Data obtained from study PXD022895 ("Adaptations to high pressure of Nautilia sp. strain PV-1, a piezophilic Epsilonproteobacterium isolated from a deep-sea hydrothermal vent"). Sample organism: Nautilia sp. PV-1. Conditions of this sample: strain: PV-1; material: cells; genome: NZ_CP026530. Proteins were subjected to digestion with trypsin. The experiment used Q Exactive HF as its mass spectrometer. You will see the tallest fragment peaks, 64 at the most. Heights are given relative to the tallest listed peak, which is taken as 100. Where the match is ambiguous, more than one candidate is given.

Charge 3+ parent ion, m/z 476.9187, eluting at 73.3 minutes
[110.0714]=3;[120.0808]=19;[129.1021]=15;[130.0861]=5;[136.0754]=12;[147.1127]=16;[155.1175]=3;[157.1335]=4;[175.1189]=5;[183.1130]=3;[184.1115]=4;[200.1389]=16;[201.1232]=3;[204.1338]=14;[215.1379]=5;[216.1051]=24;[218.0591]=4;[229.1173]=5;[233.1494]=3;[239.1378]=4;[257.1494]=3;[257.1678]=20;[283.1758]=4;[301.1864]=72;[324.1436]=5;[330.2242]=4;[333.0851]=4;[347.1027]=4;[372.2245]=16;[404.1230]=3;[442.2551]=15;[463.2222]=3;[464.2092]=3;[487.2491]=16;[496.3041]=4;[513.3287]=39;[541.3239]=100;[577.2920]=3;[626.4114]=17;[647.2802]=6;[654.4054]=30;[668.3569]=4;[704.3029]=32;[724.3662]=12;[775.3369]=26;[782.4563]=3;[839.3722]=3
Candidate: RVWVIAGC(cam)DAPGK [0.99]
Theoretical neutral mass: 1427.7344 Da
Precursor mass error: -0.1 ppm
Share of listed intensity explained: 75%
Protein match: Hydroxylamine reductase (hcp, B9LA15)
Protein positions: 317-329
Interpreted peaks: b2-NH3^2+ 120.08, y1-H2O 129.10, y1-NH3 130.09, y1 147.11, y2 204.13, GC(cam) internal 218.06, y3-H2O 283.18, y3 301.19, y6^2+ 324.14, GC(cam)D internal 333.09, C(cam)DA internal 347.10, y4 372.22, AGC(cam)D internal 404.12, b3 442.26, y5 487.25, a4 513.33, b4 541.32, a5 626.41, y6 647.28, b5 654.41, y7 704.30, y8 775.34